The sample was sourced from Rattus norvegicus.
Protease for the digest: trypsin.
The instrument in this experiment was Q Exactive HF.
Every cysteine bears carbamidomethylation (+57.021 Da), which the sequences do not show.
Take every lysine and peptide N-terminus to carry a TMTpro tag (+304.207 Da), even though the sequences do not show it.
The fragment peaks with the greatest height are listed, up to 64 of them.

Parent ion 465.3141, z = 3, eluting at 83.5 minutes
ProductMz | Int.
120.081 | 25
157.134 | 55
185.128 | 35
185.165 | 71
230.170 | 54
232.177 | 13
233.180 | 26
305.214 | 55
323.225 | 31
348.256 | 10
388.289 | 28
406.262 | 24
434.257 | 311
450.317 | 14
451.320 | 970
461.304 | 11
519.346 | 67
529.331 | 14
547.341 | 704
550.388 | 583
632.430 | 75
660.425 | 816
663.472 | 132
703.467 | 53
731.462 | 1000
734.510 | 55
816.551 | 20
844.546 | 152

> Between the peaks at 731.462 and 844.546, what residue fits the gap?
A residue mass of 113.084, that of leucine or isoleucine (L/I), matches the observed gap of 113.084.

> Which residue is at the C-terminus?
K (lysine).

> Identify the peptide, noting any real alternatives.
ELLALVK
Chance of being right: 0.99

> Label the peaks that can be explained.
157.134: LA-28 internal
185.128: LA internal
305.214: whole tag
406.262: a1
434.257: b1
451.320: y1
519.346: a2
529.331: b2-18
547.341: b2
550.388: y2
632.430: a3
660.425: b3
663.472: y3
703.467: a4
731.462: b4
734.510: y4
816.551: a5
844.546: b5

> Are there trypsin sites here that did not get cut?
Zero.

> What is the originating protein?
CDK5 regulatory subunit-associated protein 3 (Cdk5rap3, Q9JLH7), residues 178 to 184.

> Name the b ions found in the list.
b1, b2, b3, b4 and b5.

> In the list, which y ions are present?
y1, y2, y3 and y4.